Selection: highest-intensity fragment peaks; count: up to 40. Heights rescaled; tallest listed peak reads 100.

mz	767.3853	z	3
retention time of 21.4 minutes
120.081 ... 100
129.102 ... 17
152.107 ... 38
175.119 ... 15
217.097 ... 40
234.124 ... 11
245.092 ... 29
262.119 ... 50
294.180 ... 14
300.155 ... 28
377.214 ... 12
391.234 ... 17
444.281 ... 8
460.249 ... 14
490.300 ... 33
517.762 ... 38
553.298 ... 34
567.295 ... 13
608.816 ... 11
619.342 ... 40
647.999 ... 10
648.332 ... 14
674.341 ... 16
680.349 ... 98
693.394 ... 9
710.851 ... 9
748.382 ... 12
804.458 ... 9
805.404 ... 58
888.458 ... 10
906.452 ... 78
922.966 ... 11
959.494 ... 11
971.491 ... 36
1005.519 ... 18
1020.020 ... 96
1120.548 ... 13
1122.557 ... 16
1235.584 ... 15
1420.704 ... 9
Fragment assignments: y1 (175.12) | y3 (377.21) | y4 (490.30) | y5 (619.34) | y6 (748.38) | y7 (805.40) | y8 (906.45) | y9 (1005.52) | y10 (1120.55) | y11 (1235.58) | y13 (1420.70) | y13++ (710.85) | y16++ (922.97) | y17++ (971.49) | y17+++ (648.00) | y18++ (1020.02) | y18+++ (680.35) | b2 (262.12) | b2-NH3 (245.09) | a2 (234.12) | internal PK(+68.03) (294.18) | internal PPK(+68.03) (391.23) | immonium F (120.08) | y17+++ 13C (648.33)
Assignment: FNPPK(+68.03)VEGKDDVTGEELTTR
Estimated confidence: 0.95
Chemical formula: C100H158N26O36
Theoretical neutral mass: 2299.1332 Da
Precursor mass error: +0.4 ppm
Intensity explained: 72%
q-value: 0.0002

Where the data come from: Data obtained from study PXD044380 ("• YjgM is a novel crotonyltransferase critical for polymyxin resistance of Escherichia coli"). The sample is from Escherichia coli. Peptides were produced with trypsin as the protease. Fragmentation was carried out by HCD, with Q Exactive as the instrument.